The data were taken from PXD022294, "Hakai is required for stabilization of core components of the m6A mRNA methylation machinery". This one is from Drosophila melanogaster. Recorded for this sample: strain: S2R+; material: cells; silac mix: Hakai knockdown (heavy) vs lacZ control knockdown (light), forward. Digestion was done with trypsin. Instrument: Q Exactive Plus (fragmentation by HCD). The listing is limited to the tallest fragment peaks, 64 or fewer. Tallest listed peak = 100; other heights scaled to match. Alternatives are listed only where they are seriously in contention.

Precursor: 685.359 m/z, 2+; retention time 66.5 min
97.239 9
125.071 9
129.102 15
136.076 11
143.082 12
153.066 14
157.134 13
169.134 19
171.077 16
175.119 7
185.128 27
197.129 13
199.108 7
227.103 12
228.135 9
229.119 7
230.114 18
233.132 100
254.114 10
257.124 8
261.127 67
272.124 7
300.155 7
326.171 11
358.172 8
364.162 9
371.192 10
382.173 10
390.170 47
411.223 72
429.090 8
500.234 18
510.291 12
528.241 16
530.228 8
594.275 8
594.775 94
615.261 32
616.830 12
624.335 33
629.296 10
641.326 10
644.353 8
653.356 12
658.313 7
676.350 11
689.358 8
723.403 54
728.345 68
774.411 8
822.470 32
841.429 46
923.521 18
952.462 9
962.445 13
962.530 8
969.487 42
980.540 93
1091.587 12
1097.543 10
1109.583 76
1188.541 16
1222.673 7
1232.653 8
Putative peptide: M(ox)LEGTVVNVPER(+10) (confidence 0.99)
PTMs: oxidation on M1 and a heavy SILAC label on R12 | Calculated monoisotopic mass: 1368.6947 Da | Share of listed intensity explained: 52% | Bonds covered: 10 of 11 | Source protein: Caseinolytic protease chaperone subunit, isoform C (ClpX, A0A0B4LID7) | Position in protein: 428-439 | Protein's organism: Drosophila melanogaster | Observed mass: 1368.703 Da | Order not shown by the fragments: P10-E11
Ion assignments:
97.239 9 ?
125.071 9 ?
129.102 15 ?
136.076 11 ?
143.082 12 ?
153.066 14 ?
157.134 13 ?
169.134 19 ?
171.077 16 ?
175.119 7 ?
185.128 27 y1
197.129 13 b2-CH4SO
199.108 7 int PE-CO
227.103 12 int PE
228.135 9 ?
229.119 7 ?
230.114 18 ?
233.132 100 a2
254.114 10 ?
257.124 8 ?
261.127 67 b2
272.124 7 ?
300.155 7 int LEG
326.171 11 b3-CH4SO
358.172 8 ?
364.162 9 ?
371.192 10 ?
382.173 10 ?
390.170 47 b3
411.223 72 y3
429.090 8 ?
500.234 18 ?
510.291 12 y4
528.241 16 ?
530.228 8 b5-H2O
594.275 8 ?
594.775 94 ?
615.261 32 ?
616.830 12 ?
624.335 33 y5
629.296 10 b6-H2O
641.326 10 ?
644.353 8 ?
653.356 12 precursor-CH4SO²⁺
658.313 7 ?
676.350 11 precursor-H2O²⁺
689.358 8 ?
723.403 54 y6
728.345 68 ?
774.411 8 ?
822.470 32 y7
841.429 46 ?
923.521 18 y8
952.462 9 ?
962.445 13 ?
962.530 8 y9-H2O
969.487 42 ?
980.540 93 y9
1091.587 12 ?
1097.543 10 ?
1109.583 76 y10
1188.541 16 ?
1222.673 7 y11
1232.653 8 ?